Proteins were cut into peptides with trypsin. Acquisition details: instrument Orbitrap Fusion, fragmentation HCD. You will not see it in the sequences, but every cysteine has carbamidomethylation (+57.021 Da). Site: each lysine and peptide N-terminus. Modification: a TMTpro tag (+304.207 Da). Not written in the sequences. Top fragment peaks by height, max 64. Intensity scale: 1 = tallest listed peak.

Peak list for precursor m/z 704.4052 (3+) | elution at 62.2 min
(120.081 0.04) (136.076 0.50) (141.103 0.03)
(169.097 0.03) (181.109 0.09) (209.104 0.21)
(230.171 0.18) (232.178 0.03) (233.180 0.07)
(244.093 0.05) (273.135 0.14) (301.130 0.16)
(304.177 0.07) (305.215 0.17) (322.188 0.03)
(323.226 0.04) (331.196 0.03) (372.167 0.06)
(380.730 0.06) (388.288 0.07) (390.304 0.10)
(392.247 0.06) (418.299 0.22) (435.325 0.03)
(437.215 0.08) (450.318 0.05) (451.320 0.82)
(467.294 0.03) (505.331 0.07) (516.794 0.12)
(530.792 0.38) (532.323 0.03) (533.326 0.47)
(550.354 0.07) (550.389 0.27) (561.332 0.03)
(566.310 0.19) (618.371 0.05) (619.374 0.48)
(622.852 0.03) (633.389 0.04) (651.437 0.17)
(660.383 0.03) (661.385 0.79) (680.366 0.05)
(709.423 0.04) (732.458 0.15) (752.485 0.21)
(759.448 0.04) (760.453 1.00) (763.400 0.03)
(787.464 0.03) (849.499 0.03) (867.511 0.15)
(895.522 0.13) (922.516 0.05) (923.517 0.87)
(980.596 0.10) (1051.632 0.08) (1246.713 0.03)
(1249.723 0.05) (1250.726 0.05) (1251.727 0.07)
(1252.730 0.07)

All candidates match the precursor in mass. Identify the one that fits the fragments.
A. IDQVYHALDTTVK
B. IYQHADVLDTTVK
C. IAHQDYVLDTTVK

IDQVYHALDTTVK, choice A.

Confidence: very strong, 99%
Assignments: 136.076: imm. Y | 181.109: internal HA-CO | 209.104: internal HA | 244.093: internal DQ | 273.135: internal YH-CO | 301.130: internal YH | 305.215: whole tag | 322.188: internal HAL | 372.167: internal YHA | 390.304: a1 | 418.299: b1 | 437.215: internal HALD | 451.320: y1 | 505.331: a2 | 530.792: b6^2 | 533.326: b2 | 550.389: y2 | 566.310: b7^2 | 622.852: b8^2 | 633.389: a3 | 651.437: y3 | 661.385: b3 | 680.366: b9^2 | 732.458: a4 | 752.485: y4 | 760.453: b4 | 849.499: y5-H2O | 867.511: y5 | 895.522: a5 | 923.517: b5 | 980.596: y6 | 1051.632: y7